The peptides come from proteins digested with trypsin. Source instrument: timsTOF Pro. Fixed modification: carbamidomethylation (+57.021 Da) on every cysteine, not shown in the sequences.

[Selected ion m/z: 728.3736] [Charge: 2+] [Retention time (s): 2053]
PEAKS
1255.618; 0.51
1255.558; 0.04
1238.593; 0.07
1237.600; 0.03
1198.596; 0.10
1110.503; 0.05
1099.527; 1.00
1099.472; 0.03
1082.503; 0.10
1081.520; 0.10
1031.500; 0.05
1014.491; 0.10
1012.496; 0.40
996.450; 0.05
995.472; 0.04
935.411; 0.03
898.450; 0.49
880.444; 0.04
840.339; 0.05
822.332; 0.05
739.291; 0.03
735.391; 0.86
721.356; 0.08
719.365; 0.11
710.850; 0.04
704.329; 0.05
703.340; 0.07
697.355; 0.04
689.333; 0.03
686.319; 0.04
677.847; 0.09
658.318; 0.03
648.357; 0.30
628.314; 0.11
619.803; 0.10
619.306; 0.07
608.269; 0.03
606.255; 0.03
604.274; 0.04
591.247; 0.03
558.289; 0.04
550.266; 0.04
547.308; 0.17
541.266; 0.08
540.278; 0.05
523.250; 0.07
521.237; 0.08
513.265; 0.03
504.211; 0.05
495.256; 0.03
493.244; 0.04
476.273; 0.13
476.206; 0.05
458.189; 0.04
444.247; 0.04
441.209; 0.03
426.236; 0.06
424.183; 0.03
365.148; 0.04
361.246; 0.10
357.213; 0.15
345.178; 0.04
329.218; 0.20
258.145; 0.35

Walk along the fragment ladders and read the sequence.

Charge 2+ and m/z 728.3736 put the neutral mass of the precursor at 1454.733 Da.

y ladder (C-terminus first), start = water + proton (19.018):
y? 361.246: +342.228 = an unread stretch
y? 476.273: +115.027 = D
y? 547.308: +71.035 = A
y? 648.357: +101.049 = T
y? 735.391: +87.034 = S
y? 898.450: +163.059 = Y
y? 1012.496: +114.046 = N
y? 1099.527: +87.031 = S
y? 1198.596: +99.069 = V
y? 1255.618: +57.022 = G
Remainder from the last y ion to MH+: 200.12 = a gap consistent with L/I + S, or T + V

b series, read from the N-terminus, starting from a proton (1.007):
b? 258.145: +257.138 = a gap consistent with E + K, or R + T
b? 357.213: +99.068 = V
b? 444.247: +87.034 = S
b? 558.289: +114.042 = N
b? 721.356: +163.067 = Y

Putting the steps together: <gap 200.12>GVSNYSTAD<gap 342.228>. This is not a full sequence.

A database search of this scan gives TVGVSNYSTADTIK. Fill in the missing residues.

TV accounts for the 200.12 gap (calc. 200.116).
TIK accounts for the 342.228 gap (calc. 342.227).
Whole peptide: calculated 1454.725 Da, measured 1454.733.

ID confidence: almost certain
Fragment ions: 258.145 is b3, 329.218 is a4, 357.213 is b4, 361.246 is y3, 365.148 is int. SNY, 426.236 is b5-H2O, 444.247 is b5, 476.273 is y4, 540.278 is b6-H2O, 541.266 is b6-NH3, 547.308 is y5, 550.266 is y10^2+, 558.289 is b6, 619.306 is y12-H2O^2+, 619.803 is y12-NH3^2+, 628.314 is y12^2+, 648.357 is y6, 677.847 is y13^2+, 703.340 is b7-H2O, 704.329 is b7-NH3, 719.365 is p-H2O^2+, 721.356 is b7, 735.391 is y7, 880.444 is y8-H2O, 898.450 is y8, 995.472 is y9-NH3, 1012.496 is y9, 1081.520 is y10-H2O, 1082.503 is y10-NH3, 1099.527 is y10, 1198.596 is y11, 1237.600 is y12-H2O, 1238.593 is y12-NH3, 1255.618 is y12